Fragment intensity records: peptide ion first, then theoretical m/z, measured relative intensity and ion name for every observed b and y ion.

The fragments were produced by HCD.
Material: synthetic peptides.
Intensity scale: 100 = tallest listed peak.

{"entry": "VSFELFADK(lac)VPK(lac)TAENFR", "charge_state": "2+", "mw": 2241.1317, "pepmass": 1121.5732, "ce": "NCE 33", "m_z": [1034.517, 1034.526, 1133.595, 1519.775, 1448.738, 1333.711, 1666.844, 436.230, 737.358, 636.310, 463.219, 175.119, 576.303, 565.273, 937.474, 909.435, 334.176, 1779.928, 322.187, 187.108, 794.408, 1109.551, 723.371], "height": [100, 100, 23, 21, 19, 17, 15, 7, 7, 7, 6, 4, 4, 3, 3, 2, 2, 2, 2, 2, 2, 1, 1], "ann": ["b17++", "y8+", "y9+", "y12+", "y11+", "y10+", "y13+", "y3+", "y6+", "y5+", "b4+", "y1+", "b5+", "y4+", "y7+", "b8+", "b3+", "y14+", "y2+", "b2+", "b7+", "b9+", "b6+"]}

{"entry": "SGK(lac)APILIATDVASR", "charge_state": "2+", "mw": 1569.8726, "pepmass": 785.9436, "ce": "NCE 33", "m_z": [1155.673, 345.177, 945.536, 719.368, 832.452, 1226.710, 416.214, 432.257, 648.331, 1058.620, 175.119, 578.340, 547.283, 513.267, 333.188, 739.435, 626.351, 262.151, 852.519, 145.061, 1139.631], "height": [100, 61, 24, 23, 22, 20, 13, 9, 6, 6, 5, 3, 2, 2, 2, 2, 2, 1, 1, 1, 1], "ann": ["y11+", "b3+", "y9+", "y7+", "y8+", "y12+", "b4+", "y4+", "y6+", "y10+", "y1+", "y11++", "y5+", "b5+", "y3+", "b7+", "b6+", "y2+", "b8+", "b2+", "b11+"]}

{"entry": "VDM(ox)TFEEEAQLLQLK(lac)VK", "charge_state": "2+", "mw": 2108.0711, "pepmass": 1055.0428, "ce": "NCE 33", "m_z": [1499.832, 147.113, 446.297, 687.440, 559.381, 800.524, 1112.704, 1370.789, 1241.746, 362.138, 1041.667, 246.181, 913.608, 463.186, 610.254], "height": [100, 96, 91, 78, 76, 71, 65, 60, 55, 55, 54, 38, 36, 31, 30], "ann": ["y12+", "y1+", "y3+", "y5+", "y4+", "y6+", "y9+", "y11+", "y10+", "b3+", "y8+", "y2+", "y7+", "b4+", "b5+"]}

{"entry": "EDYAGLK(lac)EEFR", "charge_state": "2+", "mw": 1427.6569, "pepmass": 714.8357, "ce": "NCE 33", "m_z": [950.494, 780.389, 1021.531, 245.077, 580.273, 893.473, 322.187, 175.119, 1184.595, 451.230, 408.140, 390.698, 536.199, 1299.622, 447.240, 479.177, 475.751, 511.269, 649.283], "height": [100, 50, 42, 33, 25, 18, 17, 13, 10, 10, 10, 4, 2, 2, 1, 1, 1, 1, 1], "ann": ["y7+", "y5+", "y8+", "b2+", "y4+", "y6+", "y2+", "y1+", "y9+", "y3+", "b3+", "y5++", "b5+", "y10+", "y6++", "b4+", "y7++", "y8++", "b6+"]}

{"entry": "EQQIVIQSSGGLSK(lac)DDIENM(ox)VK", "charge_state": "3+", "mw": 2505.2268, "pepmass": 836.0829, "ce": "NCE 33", "m_z": [979.440, 1266.588, 598.320, 386.167, 499.251, 636.302, 864.413, 507.260, 1179.556, 749.386, 147.113, 711.404, 258.108, 1127.569, 393.217, 1180.568, 246.181, 1667.779, 1493.715, 1436.694, 1580.747, 1000.495, 633.798, 898.423, 490.224, 839.462, 590.282, 926.494, 1379.672], "height": [100, 71, 57, 55, 44, 44, 40, 39, 38, 29, 26, 24, 23, 23, 19, 15, 13, 10, 9, 9, 7, 7, 7, 7, 6, 6, 6, 4, 4], "ann": ["y8+", "y10+", "b5+", "b3+", "b4+", "y5+", "y7+", "y4+", "y9+", "y6+", "y1+", "b6+", "b2+", "b11+", "y3+", "b21++", "y2+", "y15+", "y13+", "y12+", "y14+", "b18++", "y10++", "y16++", "y8++", "b7+", "y9++", "b8+", "y11+"]}

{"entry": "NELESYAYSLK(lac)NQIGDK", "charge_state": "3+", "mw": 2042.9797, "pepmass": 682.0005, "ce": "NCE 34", "m_z": [674.347, 147.113, 357.177, 244.093, 319.161, 619.325, 874.463, 573.251, 1237.642, 432.245, 987.547], "height": [100, 100, 90, 70, 69, 46, 43, 33, 25, 21, 20], "ann": ["y6+", "y1+", "b3+", "b2+", "y3+", "y10++", "y7+", "b5+", "y10+", "y4+", "y8+"]}

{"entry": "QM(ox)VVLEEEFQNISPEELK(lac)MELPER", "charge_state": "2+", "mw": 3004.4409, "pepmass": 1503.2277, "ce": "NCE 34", "m_z": [175.119, 401.214, 1529.752, 514.298, 375.170, 1442.720, 276.101, 643.341, 774.381], "height": [100, 90, 86, 74, 63, 60, 60, 43, 29], "ann": ["y1+", "y3+", "y12+", "y4+", "b3+", "y11+", "b2+", "y5+", "y6+"]}

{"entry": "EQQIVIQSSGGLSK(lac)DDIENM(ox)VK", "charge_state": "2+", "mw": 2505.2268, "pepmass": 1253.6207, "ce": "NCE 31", "m_z": [386.167, 598.320, 711.404, 499.251, 864.413, 636.302, 507.260, 393.217, 1908.922, 1180.568, 1379.672, 1266.588, 1493.715, 258.108, 1667.779, 1179.556, 246.181, 1013.526, 1004.499, 1240.653, 1795.838, 147.113, 979.440, 1436.694], "height": [100, 84, 48, 36, 25, 23, 20, 17, 13, 12, 11, 11, 10, 9, 8, 7, 7, 7, 6, 6, 6, 6, 5, 5], "ann": ["b3+", "b5+", "b6+", "b4+", "y7+", "y5+", "y4+", "y3+", "y17+", "b21++", "y11+", "y10+", "y13+", "b2+", "y15+", "y9+", "y2+", "b9+", "y18++", "b12+", "y16+", "y1+", "y8+", "y12+"]}

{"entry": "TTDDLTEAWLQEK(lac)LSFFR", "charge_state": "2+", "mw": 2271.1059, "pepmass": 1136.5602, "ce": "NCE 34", "m_z": [1239.673, 1425.753, 1126.589, 1496.790, 556.288, 433.157, 998.531, 1625.832, 869.488, 1726.880, 669.372, 175.119, 203.103, 469.256, 322.187, 546.241, 318.130, 847.368, 647.288, 776.331, 1033.447, 1839.964, 1146.531], "height": [100, 94, 74, 63, 48, 43, 38, 37, 36, 33, 27, 27, 23, 19, 15, 11, 8, 5, 5, 4, 4, 3, 3], "ann": ["y9+", "y10+", "y8+", "y11+", "y4+", "b4+", "y7+", "y12+", "y6+", "y13+", "y5+", "y1+", "b2+", "y3+", "y2+", "b5+", "b3+", "b8+", "b6+", "b7+", "b9+", "y14+", "b10+"]}

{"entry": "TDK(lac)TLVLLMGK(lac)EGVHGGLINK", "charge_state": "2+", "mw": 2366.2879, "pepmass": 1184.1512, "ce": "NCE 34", "m_z": [738.426, 417.198, 1280.696, 1411.736, 601.367, 518.246, 1524.820, 1637.904, 894.516, 631.330, 730.398, 261.156, 1023.558, 1736.973, 1223.674, 374.240, 843.482, 544.345, 147.113, 837.494, 956.566, 217.082, 1850.057], "height": [100, 90, 77, 71, 55, 54, 47, 46, 38, 35, 31, 29, 23, 18, 15, 11, 10, 10, 8, 7, 6, 6, 5], "ann": ["y7+", "b3+", "y12+", "y13+", "y6+", "b4+", "y14+", "y15+", "y9+", "b5+", "b6+", "y2+", "y10+", "y16+", "y11+", "y3+", "b7+", "y5+", "y1+", "y8+", "b8+", "b2+", "y17+"]}

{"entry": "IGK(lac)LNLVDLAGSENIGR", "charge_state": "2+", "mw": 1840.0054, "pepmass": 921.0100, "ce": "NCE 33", "m_z": [1031.512, 371.229, 1130.580, 1357.707, 916.485, 732.363, 803.401, 1243.664, 1470.791, 598.356, 484.313, 459.267, 175.119, 711.440, 232.140, 675.342, 588.310, 345.224, 171.113, 810.508, 925.535], "height": [100, 92, 89, 70, 53, 42, 41, 36, 33, 15, 11, 11, 10, 10, 9, 7, 5, 3, 3, 2, 2], "ann": ["y10+", "b3+", "y11+", "y13+", "y9+", "y7+", "y8+", "y12+", "y14+", "b5+", "b4+", "y4+", "y1+", "b6+", "y2+", "y6+", "y5+", "y3+", "b2+", "b7+", "b8+"]}

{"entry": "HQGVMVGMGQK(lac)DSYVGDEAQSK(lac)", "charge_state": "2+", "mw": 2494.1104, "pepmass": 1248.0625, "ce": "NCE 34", "m_z": [806.353, 266.125, 422.215, 652.324, 110.071, 1155.516, 553.255, 709.345, 1025.466, 897.407], "height": [100, 92, 75, 56, 51, 51, 45, 33, 26, 20], "ann": ["y7+", "b2+", "b4+", "b6+", "H immonium", "y10+", "b5+", "b7+", "b10+", "b9+"]}

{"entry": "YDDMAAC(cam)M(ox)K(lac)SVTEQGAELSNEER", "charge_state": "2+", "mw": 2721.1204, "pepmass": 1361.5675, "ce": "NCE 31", "m_z": [634.279, 175.119, 1548.714, 747.363, 394.124, 1132.523, 1004.464, 876.406, 1261.566, 547.247, 304.162, 1748.830, 947.443, 279.098, 667.239, 1461.682, 433.204, 1165.009, 1360.522, 731.344, 525.165, 948.436], "height": [100, 82, 79, 64, 63, 59, 55, 38, 37, 34, 23, 22, 21, 18, 15, 15, 15, 9, 7, 6, 1, 1], "ann": ["y5+", "y1+", "y14+", "y6+", "b3+", "y10+", "y9+", "y7+", "y11+", "y4+", "y2+", "y15+", "y8+", "b2+", "b6+", "y13+", "y3+", "y20++", "b11+", "y13++", "b4+", "y16++"]}

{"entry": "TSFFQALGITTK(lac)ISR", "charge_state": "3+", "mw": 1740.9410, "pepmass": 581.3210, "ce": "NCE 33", "m_z": [777.438, 777.446, 947.552, 676.399, 575.351, 375.235, 262.151, 682.320, 175.119, 890.531, 189.087, 1060.636, 389.227, 852.425, 1131.673, 338.703, 336.155, 611.282, 288.179, 483.224], "height": [100, 100, 65, 52, 34, 24, 19, 15, 14, 12, 9, 8, 5, 5, 5, 4, 4, 4, 4, 3], "ann": ["y13++", "y6+", "y8+", "y5+", "y4+", "y3+", "y2+", "b6+", "y1+", "y7+", "b2+", "y9+", "y6++", "b8+", "y10+", "y5++", "b3+", "b5+", "y4++", "b4+"]}